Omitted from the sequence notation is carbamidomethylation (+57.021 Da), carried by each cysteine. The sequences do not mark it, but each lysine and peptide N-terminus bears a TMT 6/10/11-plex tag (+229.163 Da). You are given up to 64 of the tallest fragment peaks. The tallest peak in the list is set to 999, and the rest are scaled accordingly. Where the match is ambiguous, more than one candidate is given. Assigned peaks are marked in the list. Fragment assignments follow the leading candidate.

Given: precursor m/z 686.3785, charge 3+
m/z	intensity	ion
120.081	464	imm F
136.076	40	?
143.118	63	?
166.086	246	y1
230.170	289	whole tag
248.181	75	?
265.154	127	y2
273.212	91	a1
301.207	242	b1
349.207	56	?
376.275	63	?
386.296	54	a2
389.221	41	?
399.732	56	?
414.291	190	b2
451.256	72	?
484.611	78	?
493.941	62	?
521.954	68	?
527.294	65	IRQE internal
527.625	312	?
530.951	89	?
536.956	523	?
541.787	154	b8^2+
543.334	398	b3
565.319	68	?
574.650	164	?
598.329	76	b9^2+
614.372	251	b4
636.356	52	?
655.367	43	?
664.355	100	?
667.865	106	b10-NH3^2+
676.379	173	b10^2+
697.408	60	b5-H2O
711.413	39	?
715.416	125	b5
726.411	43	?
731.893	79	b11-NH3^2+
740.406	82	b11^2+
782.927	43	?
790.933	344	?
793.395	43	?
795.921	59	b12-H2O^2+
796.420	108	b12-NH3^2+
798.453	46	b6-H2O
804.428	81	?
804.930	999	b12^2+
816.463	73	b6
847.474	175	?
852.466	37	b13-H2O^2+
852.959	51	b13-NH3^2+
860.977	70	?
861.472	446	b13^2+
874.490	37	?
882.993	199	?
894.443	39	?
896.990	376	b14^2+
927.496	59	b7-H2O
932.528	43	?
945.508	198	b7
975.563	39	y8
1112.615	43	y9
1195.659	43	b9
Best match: ALEATTEHIRQELAVF
Match confidence: secure, 99%
PTMs: only the fixed ones
Elemental formula: C89[13C]4H150N23[15N]O28
Theoretical neutral mass: 2056.1156 Da
Mass error: -0.9 ppm
Explained intensity: 65%
Bond coverage: 15 of 15
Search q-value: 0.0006
Cleavage: one end was not made by the enzyme
Stretches of unproven order: none

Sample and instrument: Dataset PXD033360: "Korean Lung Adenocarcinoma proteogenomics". Origin (species): Homo sapiens. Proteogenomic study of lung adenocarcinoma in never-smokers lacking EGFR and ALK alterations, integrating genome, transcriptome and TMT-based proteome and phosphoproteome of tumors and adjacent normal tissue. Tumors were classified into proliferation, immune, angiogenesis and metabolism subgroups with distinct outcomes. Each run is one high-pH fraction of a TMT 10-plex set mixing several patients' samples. Proteins were proteolysed with trypsin. Instrument: Q Exactive; fragmentation: HCD.